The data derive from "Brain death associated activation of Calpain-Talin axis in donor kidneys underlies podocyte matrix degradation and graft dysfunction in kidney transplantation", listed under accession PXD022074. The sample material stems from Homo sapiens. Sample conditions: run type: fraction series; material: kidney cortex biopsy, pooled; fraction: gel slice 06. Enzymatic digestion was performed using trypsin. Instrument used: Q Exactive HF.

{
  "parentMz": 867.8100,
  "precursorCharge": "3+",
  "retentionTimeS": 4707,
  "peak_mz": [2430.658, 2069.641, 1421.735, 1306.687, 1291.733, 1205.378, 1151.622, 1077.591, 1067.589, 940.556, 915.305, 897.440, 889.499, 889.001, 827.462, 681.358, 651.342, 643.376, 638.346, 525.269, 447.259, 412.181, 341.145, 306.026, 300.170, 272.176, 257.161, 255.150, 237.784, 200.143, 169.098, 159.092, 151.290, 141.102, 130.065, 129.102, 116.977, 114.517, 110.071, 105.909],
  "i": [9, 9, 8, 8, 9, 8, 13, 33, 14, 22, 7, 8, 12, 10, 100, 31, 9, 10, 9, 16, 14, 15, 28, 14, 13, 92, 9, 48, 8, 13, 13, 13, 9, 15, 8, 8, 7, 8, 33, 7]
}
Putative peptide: WLPAGDALLQ(+0.98)MITIHLPSPVTAQK 80%; something unlisted 20%
Neutral mass: 2600.408 Da
Explained peaks: 110.071 imm(H); 129.102 y1-H2O; 141.102 internal PA-CO; 159.092 imm(W); 169.098 internal PA; 257.161 y2-H2O; 272.176 a2; 300.170 b2; 341.145 internal PAGD; 412.181 internal PAGDA; 447.259 y4; 525.269 internal PAGDAL; 643.376 y6; 827.462 y8; 889.499 y16 2+; 940.556 y9; 1067.589 y20 2+; 1077.591 y10; 1151.622 y22 2+; 1291.733 y12